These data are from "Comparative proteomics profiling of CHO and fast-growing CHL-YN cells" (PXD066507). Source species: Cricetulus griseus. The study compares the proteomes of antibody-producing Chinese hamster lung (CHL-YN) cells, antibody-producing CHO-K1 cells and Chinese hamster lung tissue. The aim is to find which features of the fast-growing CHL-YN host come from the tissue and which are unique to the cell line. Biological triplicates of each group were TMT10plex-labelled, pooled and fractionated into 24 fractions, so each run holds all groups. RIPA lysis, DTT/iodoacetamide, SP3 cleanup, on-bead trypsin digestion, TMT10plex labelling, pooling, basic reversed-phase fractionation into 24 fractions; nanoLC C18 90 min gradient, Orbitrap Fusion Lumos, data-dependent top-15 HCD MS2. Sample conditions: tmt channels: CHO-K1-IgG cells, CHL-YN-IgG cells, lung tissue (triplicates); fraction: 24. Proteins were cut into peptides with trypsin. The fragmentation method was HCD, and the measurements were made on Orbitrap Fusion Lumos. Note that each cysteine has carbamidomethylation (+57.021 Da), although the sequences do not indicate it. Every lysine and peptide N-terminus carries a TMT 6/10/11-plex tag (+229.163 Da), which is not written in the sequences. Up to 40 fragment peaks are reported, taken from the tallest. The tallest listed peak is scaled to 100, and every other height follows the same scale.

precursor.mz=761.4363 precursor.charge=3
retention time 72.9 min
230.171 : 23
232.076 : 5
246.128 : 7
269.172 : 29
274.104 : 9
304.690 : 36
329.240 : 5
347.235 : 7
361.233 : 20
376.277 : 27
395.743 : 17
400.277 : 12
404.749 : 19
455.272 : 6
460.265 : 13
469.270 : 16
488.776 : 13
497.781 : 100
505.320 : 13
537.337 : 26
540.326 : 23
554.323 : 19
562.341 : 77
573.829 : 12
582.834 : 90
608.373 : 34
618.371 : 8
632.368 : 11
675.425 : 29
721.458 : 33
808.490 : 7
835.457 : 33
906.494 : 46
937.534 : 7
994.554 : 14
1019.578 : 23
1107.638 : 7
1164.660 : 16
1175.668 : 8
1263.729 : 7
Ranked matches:
1. VAHALSEGLGVIACIGEK [0.99]
Chemical formula: C95[13C]8H174N24[15N]2O29S; Calculated monoisotopic mass: 2281.2870 Da; Share of listed intensity explained: 94%; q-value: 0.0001; Measured neutral mass: 2281.287 Da; Order taken from the database: none
Peak assignments: 497.78: b8++ | 582.83: b10++ | 562.34: y3 | 906.49: y6 | 304.69: b4++ | 608.37: b4 | 721.46: b5 | 835.46: y5 | 675.43: y4 | 269.17: b3++ | 376.28: y1 | 537.34: b3 | 1019.58: y7 | 230.17: tag ion | 361.23: b5++ | 554.32: b9++ | 404.75: b6++ | 395.74: b6-H2O++ | 1164.66: b10 | 469.27: b7++ | 994.55: b8 | 488.78: b8-H2O++ | 460.27: b7-H2O++ | 505.32: y2 | 400.28: b2 | 573.83: b10-H2O++ | 632.37: b11++ | 274.10: internal SEG | 1175.67: y9 | 1263.73: b11 | 937.53: b7 | 1107.64: b9 | 808.49: b6 | 329.24: b1 | 232.08: internal AC